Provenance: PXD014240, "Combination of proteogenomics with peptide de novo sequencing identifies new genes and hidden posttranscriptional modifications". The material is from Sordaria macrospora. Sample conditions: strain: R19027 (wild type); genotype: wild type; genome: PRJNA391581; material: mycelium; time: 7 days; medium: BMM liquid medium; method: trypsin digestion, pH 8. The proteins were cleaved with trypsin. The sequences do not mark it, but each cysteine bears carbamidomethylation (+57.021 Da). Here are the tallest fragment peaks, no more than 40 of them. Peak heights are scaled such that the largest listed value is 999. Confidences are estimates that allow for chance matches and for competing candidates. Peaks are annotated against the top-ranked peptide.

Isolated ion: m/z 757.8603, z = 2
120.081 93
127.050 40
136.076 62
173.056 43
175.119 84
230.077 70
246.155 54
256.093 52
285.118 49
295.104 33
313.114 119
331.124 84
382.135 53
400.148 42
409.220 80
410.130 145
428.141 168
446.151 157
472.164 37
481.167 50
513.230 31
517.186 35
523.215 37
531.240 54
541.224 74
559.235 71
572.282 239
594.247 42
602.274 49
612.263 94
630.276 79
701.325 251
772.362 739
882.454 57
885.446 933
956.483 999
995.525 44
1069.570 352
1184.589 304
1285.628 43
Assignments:
136.076 → imm Y
173.056 → b(2)
175.119 → y(1)
230.077 → b(3)
246.155 → y(2)
313.114 → b(4)-H2O
331.124 → b(4)
409.220 → y(3)
428.141 → b(5)-H2O
446.151 → b(5)
531.240 → a(6)
541.224 → b(6)-H2O
559.235 → b(6)
572.282 → y(4)
602.274 → a(7)
612.263 → b(7)-H2O
630.276 → b(7)
701.325 → y(5)
772.362 → y(6)
885.446 → y(7)
956.483 → y(8)
1069.570 → y(9)
1184.589 → y(10)
Best hit: N[+0.9840]GGTDLALAEYYAR, very high, 99%
Molecular formula: C66H99N17O24; Theoretical neutral mass: 1513.7049 Da; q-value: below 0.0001; Residues whose order the peaks leave open: N1-G2